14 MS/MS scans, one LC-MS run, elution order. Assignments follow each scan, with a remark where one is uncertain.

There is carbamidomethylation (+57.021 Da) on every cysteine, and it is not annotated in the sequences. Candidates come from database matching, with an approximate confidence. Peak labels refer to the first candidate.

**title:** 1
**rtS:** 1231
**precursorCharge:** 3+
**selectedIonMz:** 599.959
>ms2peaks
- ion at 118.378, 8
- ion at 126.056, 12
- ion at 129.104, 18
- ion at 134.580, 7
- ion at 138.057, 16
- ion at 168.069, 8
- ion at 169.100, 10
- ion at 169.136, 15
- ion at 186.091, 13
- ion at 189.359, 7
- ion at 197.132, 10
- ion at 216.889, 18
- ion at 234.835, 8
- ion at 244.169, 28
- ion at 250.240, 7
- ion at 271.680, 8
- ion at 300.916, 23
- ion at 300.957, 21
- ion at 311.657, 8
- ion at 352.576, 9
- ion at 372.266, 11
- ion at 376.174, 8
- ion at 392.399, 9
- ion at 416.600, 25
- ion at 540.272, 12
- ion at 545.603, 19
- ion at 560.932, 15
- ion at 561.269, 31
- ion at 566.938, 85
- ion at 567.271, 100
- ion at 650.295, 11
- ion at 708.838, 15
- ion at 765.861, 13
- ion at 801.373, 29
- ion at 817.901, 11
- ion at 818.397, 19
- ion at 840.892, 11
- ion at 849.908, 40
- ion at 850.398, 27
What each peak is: 244.169: y2 +PK, 372.266: y3 +K, 708.838: y12^2, 765.861: y13^2 +N, 801.373: y14^2 +A, 849.908: y15^2 +P, 566.938: y15^3, 197.132: b2 +VP, 129.104: y1-18, 817.901: y15-64^2, 840.892: y15-18^2, 169.136: a2, 567.271: y15^3+i, 818.397: y15-64^2+i
Possible peptides:
  VPANTHETGQEM(ox)DKPK, high
Theoretical neutral mass: 1796.8363 Da | Share of listed intensity explained: 54%

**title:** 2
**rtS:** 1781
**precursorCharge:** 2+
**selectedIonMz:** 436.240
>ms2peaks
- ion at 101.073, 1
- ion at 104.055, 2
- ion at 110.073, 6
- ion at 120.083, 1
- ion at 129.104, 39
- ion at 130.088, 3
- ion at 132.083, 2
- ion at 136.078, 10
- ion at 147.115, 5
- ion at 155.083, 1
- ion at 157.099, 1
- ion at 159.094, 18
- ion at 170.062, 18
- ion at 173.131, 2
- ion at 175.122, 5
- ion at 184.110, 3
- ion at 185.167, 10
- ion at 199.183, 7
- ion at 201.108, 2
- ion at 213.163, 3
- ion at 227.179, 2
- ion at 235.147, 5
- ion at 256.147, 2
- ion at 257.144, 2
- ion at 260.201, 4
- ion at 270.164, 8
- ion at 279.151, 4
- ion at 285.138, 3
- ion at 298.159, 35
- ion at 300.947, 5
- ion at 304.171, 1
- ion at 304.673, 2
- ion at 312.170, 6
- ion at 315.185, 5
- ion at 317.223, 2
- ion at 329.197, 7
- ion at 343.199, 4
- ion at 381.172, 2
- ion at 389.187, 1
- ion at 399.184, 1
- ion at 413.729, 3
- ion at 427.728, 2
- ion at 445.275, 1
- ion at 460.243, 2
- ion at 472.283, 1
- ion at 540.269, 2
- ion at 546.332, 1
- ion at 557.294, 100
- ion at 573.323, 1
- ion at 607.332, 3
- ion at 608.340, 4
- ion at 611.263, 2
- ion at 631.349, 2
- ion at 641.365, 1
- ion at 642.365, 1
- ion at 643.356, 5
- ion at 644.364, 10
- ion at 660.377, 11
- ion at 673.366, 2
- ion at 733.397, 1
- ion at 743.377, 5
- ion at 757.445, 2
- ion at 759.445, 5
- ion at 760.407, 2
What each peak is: 175.122: y1 +R, 329.197: y3 +PG, 460.243: y4 +M, 557.294: y5 +P, 279.151: y5^2, 343.199: y6^2 +K, 315.185: b2 +WK, 312.170: y3-17, 540.269: y5-17, 298.159: b2-17, 427.728: precursor-17^2, 155.083: internal PG, 104.055: immonium M, 159.094: immonium W
Possible peptides:
  WKPMPGR, high
Theoretical neutral mass: 870.4534 Da | Share of listed intensity explained: 47%
Likely also present: IVNTQGLK, charge 2, m/z 436.77; its peaks: 147.115: y1, 213.163: b2, 260.201: y2, 317.223: y3, 546.332: y5, 660.377: y6, 759.445: y7

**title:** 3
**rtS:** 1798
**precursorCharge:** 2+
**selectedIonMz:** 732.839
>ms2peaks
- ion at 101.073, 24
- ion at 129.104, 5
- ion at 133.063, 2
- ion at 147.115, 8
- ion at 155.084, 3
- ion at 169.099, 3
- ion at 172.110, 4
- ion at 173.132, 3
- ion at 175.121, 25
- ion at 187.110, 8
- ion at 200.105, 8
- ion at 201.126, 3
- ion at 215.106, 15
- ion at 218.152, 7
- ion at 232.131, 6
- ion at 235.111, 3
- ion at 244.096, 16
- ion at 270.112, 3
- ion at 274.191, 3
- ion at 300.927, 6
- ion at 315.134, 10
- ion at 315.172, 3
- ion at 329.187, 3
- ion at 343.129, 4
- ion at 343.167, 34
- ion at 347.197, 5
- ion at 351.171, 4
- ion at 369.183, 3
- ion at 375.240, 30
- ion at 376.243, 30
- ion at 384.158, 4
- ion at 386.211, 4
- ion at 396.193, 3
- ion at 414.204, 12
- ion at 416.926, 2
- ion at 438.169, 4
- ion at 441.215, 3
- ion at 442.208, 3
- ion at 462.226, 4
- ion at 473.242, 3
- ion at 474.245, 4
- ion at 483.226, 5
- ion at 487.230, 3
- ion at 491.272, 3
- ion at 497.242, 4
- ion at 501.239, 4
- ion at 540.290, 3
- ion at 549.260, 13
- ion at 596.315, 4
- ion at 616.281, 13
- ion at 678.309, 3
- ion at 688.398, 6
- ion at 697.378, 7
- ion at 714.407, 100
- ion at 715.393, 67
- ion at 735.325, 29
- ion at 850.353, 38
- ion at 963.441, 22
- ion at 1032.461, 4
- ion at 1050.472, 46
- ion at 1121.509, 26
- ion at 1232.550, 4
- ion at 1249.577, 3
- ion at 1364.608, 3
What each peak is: no assignments
Possible peptides: unknown

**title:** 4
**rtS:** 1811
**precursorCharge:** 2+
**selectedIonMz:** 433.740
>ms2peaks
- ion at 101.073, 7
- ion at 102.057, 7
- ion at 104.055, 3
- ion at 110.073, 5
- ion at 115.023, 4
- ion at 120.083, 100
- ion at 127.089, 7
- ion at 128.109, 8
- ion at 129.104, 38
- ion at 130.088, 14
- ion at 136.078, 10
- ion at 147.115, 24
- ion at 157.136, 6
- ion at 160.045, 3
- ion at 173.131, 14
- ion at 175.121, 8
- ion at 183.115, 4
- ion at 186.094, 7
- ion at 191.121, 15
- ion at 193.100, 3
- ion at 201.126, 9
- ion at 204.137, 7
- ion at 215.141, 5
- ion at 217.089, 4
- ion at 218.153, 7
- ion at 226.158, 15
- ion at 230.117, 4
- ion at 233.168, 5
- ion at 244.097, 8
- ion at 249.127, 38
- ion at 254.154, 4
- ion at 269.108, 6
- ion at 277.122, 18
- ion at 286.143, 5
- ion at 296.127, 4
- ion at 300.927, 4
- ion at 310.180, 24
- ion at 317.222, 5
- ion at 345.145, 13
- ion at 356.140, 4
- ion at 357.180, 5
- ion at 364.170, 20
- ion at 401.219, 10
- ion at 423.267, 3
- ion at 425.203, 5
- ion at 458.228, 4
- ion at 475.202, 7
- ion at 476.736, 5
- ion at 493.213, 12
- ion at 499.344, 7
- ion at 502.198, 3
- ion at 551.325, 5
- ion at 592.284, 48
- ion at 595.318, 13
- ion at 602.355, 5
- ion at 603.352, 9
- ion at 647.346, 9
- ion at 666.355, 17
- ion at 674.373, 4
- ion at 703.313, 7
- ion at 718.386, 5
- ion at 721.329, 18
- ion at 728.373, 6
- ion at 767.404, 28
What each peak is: 147.115: y1 +K, 310.180: y2 +Y, 423.267: y3 +I, 551.325: y4 +Q, 666.355: y5 +D, 767.404: y6 +T, 201.126: b2 +VT, 129.104: y1-18, 130.088: y1-17, 183.115: b2-18, 173.131: a2, 345.145: internal TDQ, 357.180: internal DQI, 458.228: internal TDQI, 101.073: immonium Q, 136.078: immonium Y
Possible peptides:
  VTDQIYK, very high
Theoretical neutral mass: 865.4545 Da | Share of listed intensity explained: 30%
Likely also present: FEVECGK, charge 2, m/z 434.70; its peaks: 204.137: y2, 277.122: b2, 364.170: y3, 493.213: y4, 592.284: y5, 721.329: y6

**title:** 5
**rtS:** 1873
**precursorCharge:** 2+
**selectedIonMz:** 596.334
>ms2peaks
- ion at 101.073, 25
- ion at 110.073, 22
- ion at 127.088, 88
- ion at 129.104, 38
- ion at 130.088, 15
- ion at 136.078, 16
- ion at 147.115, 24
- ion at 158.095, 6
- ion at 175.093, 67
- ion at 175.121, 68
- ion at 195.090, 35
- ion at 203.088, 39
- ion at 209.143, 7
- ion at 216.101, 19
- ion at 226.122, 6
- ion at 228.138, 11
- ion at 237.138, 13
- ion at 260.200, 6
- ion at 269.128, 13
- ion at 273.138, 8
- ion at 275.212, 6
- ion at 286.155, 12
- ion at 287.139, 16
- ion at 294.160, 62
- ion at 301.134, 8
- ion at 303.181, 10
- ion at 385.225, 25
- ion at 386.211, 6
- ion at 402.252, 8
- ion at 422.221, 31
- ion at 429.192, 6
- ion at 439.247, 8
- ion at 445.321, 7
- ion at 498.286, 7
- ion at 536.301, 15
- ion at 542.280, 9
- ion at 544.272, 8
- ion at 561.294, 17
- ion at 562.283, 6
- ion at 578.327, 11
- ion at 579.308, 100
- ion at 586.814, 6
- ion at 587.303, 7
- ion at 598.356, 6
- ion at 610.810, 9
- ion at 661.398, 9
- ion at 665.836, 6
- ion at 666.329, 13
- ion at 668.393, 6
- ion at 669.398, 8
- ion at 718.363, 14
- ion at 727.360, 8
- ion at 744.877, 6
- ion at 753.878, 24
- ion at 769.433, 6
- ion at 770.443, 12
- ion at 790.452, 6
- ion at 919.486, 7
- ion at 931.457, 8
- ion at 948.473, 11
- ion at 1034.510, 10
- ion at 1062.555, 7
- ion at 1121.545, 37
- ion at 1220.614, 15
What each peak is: no assignments
Possible peptides: no peptide assigned

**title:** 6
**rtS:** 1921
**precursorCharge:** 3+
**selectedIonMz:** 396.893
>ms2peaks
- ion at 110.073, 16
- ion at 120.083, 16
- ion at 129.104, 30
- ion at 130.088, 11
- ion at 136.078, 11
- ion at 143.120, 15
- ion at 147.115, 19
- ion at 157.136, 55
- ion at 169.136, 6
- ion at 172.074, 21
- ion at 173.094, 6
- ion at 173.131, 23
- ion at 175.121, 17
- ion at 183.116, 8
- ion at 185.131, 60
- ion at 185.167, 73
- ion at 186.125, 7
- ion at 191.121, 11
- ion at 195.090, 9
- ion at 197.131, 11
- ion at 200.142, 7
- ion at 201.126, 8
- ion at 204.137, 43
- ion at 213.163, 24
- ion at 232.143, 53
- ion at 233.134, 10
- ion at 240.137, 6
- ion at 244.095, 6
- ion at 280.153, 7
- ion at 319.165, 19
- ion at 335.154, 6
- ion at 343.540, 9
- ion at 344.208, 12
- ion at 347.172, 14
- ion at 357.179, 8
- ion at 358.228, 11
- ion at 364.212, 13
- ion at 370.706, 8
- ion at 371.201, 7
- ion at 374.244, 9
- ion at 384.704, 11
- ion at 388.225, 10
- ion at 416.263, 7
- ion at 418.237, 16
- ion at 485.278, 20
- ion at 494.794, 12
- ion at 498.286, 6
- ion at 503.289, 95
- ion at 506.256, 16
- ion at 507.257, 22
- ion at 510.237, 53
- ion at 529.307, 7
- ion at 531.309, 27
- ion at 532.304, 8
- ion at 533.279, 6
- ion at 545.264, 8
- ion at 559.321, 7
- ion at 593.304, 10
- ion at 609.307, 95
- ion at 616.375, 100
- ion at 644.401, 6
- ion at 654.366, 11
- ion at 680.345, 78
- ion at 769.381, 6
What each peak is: no assignments
Possible peptides: none found

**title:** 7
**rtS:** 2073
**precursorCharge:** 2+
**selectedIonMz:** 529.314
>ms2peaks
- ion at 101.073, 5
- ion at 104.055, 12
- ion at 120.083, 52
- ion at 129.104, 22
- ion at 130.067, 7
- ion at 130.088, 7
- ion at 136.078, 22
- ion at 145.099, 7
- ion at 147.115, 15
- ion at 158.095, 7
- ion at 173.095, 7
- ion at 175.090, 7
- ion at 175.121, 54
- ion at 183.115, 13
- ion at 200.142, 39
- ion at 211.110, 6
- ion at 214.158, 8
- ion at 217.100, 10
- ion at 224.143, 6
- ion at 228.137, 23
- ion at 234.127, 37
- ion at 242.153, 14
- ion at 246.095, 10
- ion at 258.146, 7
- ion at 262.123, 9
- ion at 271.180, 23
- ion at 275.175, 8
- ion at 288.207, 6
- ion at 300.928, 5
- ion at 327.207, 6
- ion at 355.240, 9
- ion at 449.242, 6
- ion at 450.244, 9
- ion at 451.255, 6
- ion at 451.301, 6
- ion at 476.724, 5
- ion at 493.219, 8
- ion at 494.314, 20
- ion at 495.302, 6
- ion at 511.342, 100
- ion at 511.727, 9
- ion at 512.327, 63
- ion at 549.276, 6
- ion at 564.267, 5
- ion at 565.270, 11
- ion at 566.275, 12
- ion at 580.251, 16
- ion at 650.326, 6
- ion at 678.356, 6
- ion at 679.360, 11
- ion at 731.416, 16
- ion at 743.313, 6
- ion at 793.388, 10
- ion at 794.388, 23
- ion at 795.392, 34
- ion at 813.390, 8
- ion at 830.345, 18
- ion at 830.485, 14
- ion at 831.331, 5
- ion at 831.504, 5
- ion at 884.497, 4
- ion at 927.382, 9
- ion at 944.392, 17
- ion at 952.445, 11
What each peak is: 147.115: y1 +K, 275.175: y2 +Q, 731.416: y6, 830.485: y7 +V, 228.137: b2 +NL, 327.207: b3 +V, 129.104: y1-18, 130.088: y1-17, 258.146: y2-17, 211.110: b2-17, 200.142: a2, 101.073: immonium Q
Possible peptides:
  NLVNQTIQK, moderate

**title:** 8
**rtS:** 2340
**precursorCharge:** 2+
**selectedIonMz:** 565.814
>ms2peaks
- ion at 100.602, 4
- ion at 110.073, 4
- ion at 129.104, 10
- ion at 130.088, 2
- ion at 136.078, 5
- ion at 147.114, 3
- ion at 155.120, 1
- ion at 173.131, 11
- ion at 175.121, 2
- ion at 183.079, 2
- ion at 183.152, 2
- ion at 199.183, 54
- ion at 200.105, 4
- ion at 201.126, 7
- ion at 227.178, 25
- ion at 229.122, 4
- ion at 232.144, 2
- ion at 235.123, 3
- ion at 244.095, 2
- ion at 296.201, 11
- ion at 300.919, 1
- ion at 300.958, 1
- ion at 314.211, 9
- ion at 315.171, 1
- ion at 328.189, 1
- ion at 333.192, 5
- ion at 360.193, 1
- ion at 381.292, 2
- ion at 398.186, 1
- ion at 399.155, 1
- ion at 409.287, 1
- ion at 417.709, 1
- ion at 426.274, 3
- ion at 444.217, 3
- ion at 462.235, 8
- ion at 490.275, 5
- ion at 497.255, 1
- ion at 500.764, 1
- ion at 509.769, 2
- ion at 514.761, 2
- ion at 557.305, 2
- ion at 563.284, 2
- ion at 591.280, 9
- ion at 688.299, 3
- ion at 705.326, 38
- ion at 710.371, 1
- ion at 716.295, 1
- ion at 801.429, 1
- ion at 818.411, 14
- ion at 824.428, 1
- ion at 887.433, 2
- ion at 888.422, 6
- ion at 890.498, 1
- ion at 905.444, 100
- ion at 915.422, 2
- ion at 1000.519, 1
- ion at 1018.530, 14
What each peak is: no assignments
Possible peptides: none found

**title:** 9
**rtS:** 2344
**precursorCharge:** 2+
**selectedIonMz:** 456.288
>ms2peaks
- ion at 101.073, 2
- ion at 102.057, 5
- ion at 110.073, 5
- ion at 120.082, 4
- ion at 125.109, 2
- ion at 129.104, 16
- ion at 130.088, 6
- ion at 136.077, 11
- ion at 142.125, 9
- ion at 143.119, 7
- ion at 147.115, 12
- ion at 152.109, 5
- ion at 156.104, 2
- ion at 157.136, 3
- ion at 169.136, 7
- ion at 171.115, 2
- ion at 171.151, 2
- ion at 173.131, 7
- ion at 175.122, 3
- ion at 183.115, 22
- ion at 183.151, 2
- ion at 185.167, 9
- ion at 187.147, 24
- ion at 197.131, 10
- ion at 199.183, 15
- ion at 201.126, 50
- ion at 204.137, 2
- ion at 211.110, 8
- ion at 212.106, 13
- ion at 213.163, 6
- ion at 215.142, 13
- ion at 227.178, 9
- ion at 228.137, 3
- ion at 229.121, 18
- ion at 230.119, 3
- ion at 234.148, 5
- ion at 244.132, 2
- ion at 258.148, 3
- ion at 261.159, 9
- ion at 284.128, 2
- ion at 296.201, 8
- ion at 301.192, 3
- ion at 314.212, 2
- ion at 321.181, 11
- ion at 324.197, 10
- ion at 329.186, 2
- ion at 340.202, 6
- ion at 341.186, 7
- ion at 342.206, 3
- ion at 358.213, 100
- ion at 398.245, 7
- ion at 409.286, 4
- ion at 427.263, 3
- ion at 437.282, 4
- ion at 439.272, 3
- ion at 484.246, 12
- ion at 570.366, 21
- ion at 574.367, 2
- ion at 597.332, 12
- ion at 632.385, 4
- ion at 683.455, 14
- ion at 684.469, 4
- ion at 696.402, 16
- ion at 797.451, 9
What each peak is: 147.115: y1 +K, 261.159: y2 +N, 358.213: y3 +P, 570.366: y5 +IV, 683.455: y6 +I, 229.121: b2 +EV, 342.206: b3 +I, 129.104: y1-18, 130.088: y1-17, 244.132: y2-17, 340.202: y3-18, 341.186: y3-17, 439.272: y4-18, 211.110: b2-18, 324.197: b3-18, 437.282: b4-18, 102.057: a1, 201.126: a2, 314.212: a3, 169.136: internal VP-28, 185.167: internal VI-28, 197.131: internal VP, 199.183: internal II-28, 212.106: internal PN, 213.163: internal VI, 227.178: internal II
Possible peptides:
  EVIIVPNK, moderate

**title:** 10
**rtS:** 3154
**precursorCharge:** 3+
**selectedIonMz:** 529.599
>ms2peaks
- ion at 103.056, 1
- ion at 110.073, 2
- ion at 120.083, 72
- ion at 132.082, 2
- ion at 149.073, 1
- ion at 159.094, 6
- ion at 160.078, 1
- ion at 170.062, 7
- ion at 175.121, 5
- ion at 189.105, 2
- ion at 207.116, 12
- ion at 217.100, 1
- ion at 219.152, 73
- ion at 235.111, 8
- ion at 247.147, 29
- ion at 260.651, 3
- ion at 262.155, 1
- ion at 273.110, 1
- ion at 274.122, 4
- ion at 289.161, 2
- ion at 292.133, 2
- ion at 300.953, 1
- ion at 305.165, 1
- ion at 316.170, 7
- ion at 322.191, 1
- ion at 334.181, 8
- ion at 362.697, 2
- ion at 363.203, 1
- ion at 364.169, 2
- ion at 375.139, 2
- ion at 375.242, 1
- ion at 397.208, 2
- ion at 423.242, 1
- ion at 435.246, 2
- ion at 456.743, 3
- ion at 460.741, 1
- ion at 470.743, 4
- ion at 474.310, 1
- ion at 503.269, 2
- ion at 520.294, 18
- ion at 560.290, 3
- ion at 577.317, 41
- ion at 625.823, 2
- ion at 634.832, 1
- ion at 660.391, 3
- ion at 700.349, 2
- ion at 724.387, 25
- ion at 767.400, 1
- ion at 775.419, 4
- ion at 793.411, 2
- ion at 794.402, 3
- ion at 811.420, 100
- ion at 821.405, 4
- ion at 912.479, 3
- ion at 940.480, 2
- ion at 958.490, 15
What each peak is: 175.121: y1 +R, 262.155: y2 +S, 375.242: y3 +I, 474.310: y4 +V, 660.391: y5 +W, 775.419: y6 +D, 912.479: y7 +H, 456.743: y7^2, 634.832: y10^2 +ENI, 700.349: y11^2 +M, 625.823: y10-18^2, 110.073: immonium H, 159.094: immonium W
Possible peptides:
  WMENIHDWVISR picked at isotope +1, high
Theoretical neutral mass: 1584.7507 Da | Share of listed intensity explained: 7%
Likely also present: VFSFGPTFR, charge 2, m/z 529.28; its peaks: 247.147: b2, 322.191: y2, 334.181: b3, 423.242: y3, 520.294: y4, 577.317: y5, 724.387: y6, 811.420: y7, 958.490: y8

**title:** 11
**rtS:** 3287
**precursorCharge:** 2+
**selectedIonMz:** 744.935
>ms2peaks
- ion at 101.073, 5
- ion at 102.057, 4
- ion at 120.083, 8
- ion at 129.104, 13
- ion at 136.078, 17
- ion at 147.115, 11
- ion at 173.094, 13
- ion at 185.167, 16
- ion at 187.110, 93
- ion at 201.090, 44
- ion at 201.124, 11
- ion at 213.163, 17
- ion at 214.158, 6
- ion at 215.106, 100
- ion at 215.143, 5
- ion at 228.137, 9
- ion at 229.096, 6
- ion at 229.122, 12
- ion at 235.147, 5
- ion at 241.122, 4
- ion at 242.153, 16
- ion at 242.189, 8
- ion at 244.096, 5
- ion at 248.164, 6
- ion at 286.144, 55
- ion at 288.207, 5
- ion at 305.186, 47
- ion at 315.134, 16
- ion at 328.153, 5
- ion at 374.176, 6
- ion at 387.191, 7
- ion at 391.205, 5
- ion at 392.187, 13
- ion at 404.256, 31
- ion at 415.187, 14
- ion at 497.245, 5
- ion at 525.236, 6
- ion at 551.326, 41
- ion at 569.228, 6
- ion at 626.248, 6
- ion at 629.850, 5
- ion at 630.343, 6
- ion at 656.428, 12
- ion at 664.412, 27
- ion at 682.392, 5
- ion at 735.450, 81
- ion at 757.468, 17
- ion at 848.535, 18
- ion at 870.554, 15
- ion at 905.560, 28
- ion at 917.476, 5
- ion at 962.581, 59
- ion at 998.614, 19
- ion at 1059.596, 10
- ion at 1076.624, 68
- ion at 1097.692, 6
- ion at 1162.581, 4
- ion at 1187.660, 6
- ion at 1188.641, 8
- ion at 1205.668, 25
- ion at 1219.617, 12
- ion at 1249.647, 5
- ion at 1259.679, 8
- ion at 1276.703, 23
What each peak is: 757.468: y7, 870.554: y8 +I, 998.614: y9 +Q, 1097.692: y10 +V, 229.122: b2 +EV, 392.187: b3 +Y, 374.176: b3-18, 102.057: a1, 201.124: a2, 101.073: immonium Q, 136.078: immonium Y
Possible peptides:
  EVYVQITPIGLTR, high
Theoretical neutral mass: 1487.8348 Da | Share of listed intensity explained: 11%
Likely also present: DVAENGGIALFVGTK, charge 2, m/z 745.91; its peaks: 147.115: y1, 215.106: b2, 248.164: y2, 286.144: b3, 305.186: y3, 404.256: y4, 415.187: b4, 551.326: y5, 664.412: y6, 735.450: y7, 848.535: y8, 905.560: y9, 962.581: y10, 1076.624: y11, 1205.668: y12, 1276.703: y13

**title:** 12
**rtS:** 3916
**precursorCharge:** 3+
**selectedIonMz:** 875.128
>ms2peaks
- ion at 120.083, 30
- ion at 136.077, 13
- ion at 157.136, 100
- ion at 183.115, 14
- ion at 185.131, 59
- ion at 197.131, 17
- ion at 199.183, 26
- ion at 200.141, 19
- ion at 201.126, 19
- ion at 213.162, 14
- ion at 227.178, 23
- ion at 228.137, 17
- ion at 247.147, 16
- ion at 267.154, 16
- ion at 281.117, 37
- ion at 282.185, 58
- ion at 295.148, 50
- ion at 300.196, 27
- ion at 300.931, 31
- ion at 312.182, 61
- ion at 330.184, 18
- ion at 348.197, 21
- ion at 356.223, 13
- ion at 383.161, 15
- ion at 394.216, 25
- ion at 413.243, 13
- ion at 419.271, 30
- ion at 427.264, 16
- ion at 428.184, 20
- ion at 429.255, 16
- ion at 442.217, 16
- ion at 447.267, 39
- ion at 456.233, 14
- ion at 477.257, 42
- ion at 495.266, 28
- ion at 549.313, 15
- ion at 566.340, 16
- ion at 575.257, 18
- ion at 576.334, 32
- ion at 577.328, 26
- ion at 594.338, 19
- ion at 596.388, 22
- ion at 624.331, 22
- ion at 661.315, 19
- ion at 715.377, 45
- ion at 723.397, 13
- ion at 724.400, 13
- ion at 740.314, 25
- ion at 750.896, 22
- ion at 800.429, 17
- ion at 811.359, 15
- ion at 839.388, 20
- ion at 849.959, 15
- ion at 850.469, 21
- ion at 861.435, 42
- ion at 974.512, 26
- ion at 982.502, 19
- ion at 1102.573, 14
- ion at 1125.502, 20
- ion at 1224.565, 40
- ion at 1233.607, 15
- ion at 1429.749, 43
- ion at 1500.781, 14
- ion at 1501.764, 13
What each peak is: no assignments
Possible peptides: unidentified

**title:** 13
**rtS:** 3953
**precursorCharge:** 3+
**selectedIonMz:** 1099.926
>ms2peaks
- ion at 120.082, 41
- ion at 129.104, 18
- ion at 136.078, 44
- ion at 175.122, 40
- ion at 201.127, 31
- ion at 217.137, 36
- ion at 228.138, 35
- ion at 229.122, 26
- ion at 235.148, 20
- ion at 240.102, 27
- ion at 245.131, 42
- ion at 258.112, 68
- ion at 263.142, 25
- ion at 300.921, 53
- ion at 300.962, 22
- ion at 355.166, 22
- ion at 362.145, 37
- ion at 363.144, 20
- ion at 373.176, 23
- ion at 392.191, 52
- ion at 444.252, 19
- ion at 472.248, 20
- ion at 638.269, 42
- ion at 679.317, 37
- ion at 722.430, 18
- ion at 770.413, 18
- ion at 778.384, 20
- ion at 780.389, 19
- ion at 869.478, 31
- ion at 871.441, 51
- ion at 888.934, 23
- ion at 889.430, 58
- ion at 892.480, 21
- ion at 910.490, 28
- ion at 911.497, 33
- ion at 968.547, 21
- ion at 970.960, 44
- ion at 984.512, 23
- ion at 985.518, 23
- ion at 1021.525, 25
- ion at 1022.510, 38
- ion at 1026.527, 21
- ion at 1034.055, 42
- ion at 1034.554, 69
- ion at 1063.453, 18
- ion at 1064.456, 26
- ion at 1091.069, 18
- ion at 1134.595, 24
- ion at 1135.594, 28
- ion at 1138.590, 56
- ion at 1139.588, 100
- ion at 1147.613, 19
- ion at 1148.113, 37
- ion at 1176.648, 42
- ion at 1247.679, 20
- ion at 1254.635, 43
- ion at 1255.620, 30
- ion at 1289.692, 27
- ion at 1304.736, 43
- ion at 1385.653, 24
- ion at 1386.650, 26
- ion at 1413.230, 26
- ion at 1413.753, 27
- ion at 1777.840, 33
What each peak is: no assignments
Possible peptides: no peptide assigned

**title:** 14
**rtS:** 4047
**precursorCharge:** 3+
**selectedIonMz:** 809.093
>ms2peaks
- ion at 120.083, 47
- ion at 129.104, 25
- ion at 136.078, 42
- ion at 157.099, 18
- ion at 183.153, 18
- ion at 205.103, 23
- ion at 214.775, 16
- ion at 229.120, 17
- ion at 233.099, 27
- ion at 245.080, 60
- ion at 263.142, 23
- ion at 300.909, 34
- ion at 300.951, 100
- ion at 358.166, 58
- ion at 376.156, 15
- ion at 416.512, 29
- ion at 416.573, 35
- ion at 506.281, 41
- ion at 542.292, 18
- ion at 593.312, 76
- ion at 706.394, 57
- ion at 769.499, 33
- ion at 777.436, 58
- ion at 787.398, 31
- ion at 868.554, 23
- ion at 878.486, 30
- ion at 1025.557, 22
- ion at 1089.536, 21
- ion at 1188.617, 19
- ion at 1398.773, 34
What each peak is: 506.281: y4, 593.312: y5 +S, 706.394: y6 +L, 777.436: y7 +A, 878.486: y8 +T, 1025.557: y9 +F, 1188.617: y10 +Y, 1398.773: y12 +PI, 245.080: b2 +DE, 358.166: b3 +I, 542.292: b5 +LA, 120.083: immonium F, 136.078: immonium Y
Possible peptides:
  DEILADEQLPIYFTALSPSFR, very high
Theoretical neutral mass: 2424.2213 Da | Share of listed intensity explained: 54%

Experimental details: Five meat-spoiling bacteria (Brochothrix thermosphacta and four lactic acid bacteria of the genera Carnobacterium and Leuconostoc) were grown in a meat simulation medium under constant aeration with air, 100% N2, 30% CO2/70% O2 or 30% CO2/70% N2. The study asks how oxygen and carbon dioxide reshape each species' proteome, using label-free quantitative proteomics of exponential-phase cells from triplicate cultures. Sample details: material: bacterial cells; medium: meat simulation medium; time: exponential growth phase. enzyme=trypsin. Note that the data were acquired on Q Exactive HF-X with HCD fragmentation.